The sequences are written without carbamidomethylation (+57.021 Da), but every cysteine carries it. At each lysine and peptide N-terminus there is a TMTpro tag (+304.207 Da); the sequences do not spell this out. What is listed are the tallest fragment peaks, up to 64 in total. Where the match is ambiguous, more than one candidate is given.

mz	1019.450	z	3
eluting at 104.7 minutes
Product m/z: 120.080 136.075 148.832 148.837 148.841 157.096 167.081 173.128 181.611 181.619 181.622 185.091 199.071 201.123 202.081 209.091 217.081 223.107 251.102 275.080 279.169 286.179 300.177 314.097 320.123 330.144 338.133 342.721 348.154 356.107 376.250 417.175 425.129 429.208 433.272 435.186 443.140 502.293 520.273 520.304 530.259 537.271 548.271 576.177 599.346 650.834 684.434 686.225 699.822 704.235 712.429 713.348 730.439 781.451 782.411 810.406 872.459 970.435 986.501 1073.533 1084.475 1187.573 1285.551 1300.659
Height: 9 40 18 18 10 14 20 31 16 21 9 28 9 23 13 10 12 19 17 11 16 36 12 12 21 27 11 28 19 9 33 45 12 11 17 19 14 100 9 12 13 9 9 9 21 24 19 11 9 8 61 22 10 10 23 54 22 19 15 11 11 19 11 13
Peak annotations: {"502.293": "b3-H3PO4", "712.429": "b5-H3PO4", "810.406": "b5", "136.075": "imm. Y", "376.250": "b1", "330.144": "int. PSY-H2O", "782.411": "a5", "872.459": "b6-H3PO4", "713.348": "y6", "599.346": "b4-H3PO4", "320.123": "int. SYS-H2O", "435.186": "int. PSYS", "348.154": "int. PSY", "970.435": "b6", "1187.573": "b9-H3PO4", "433.272": "b2", "279.169": "y2", "986.501": "b7-H3PO4", "1300.659": "b10-H3PO4", "1073.533": "b8-H3PO4", "1285.551": "b9", "429.208": "int. NSNL", "1084.475": "b7", "338.133": "int. SYS", "548.271": "int. PSYSL", "120.080": "imm. F"}
Leading candidate: AGS[Phospho]PLCNSNLQDSEEDIEPSYSLF
Probability: 99%
PTMs: phosphorylation on S3 | Calculated mass: 3055.3330 Da | Intensity explained: 51% | Bonds covered: 8 of 23 | Source protein: Rho GTPase-activating protein 35 (ARHGAP35, Q9NRY4) | Residues: 973-996 | Observed mass: 3055.328 Da | Order not shown by the fragments: S3-L5, S8-N9, L10-E18, P19-S22, L23-F24

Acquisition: The sample was obtained from Homo sapiens. Experimental condition: strain: RPE1; material: cells; tmt mix: wild type and Cdh1 mutant, barasertib and untreated. The sample was digested using trypsin. The spectra come from Orbitrap Eclipse, and fragmentation was by HCD.